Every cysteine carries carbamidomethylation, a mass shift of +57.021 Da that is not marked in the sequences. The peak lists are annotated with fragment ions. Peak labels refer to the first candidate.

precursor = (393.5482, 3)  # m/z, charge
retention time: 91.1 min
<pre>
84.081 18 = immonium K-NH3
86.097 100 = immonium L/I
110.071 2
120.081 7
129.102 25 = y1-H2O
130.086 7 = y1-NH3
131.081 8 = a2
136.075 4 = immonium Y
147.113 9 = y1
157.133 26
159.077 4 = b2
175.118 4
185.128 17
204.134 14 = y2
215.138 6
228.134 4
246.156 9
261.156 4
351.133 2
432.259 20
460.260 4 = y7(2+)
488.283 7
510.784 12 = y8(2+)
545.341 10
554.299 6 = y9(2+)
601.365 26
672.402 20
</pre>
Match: ASTYRPWLGK (90%)
Mods: none | Elemental formula: C55H83N15O14 | Precursor error: -1.4 ppm | Intensity explained: 57% | Backbone bonds with an ion: 5 of 9 | Residues the ladder does not order: Y4-L8

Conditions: The sample material stems from Pseudomonas putida KT2440. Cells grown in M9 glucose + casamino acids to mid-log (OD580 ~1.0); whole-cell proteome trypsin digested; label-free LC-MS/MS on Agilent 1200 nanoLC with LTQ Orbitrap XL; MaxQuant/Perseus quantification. Conditions of this sample: strain: PaW85 (KT2440 isogenic); material: whole cells; genotype: truA deletion; medium: M9 glucose + casamino acids; time: mid-log phase. Cleaved with trypsin. Instrument: LTQ Orbitrap XL.